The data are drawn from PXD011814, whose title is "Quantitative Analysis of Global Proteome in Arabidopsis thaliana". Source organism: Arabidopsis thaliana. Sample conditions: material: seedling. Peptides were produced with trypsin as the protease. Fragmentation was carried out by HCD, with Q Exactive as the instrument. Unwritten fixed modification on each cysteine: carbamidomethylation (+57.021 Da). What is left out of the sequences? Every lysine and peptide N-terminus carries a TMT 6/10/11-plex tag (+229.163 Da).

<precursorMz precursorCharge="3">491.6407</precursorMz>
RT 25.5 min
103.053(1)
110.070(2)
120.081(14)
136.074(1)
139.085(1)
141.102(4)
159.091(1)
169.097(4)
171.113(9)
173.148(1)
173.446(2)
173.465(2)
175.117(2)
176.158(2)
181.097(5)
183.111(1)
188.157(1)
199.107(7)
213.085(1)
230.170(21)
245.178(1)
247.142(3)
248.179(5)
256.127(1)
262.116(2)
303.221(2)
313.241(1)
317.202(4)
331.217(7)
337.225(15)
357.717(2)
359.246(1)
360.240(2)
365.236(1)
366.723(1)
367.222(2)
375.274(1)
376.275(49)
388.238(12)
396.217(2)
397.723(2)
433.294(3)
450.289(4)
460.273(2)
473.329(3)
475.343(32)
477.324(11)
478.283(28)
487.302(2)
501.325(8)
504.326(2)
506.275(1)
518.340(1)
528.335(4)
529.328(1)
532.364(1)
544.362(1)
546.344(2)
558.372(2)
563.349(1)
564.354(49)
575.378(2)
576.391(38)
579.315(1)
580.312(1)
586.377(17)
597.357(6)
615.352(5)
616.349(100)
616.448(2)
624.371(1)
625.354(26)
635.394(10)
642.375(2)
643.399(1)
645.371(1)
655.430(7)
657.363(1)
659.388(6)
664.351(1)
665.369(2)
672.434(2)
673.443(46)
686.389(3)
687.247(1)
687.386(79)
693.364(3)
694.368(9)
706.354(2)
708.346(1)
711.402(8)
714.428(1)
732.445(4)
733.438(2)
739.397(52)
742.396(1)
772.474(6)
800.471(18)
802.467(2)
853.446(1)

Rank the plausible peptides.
{"SAIDALPTVK": "99%"}

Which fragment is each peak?
- b4, 616.349
- b5, 687.386
- y1, 376.275
- y4, 673.443
- y3, 576.391
- y2, 475.343
- y7-NH3++, 478.283
- intact tag, 230.170
- b6, 800.471
- y4++, 337.225
- b2, 388.238
- int PT-CO, 171.113
- b3, 501.325
- int PT, 199.107
- y4-H2O, 655.430
- a5, 659.388
- a6, 772.474
- int PT-H2O, 181.097
- b1, 317.202
- a3, 473.329
- a2, 360.240
- y1-NH3, 359.246
Probably co-isolated: TFFNPASTK, 3+, precursor 490.95. Ions: y2 477.324, y3 564.354, b3 625.354, y4 635.394, y5 732.445, b4 739.397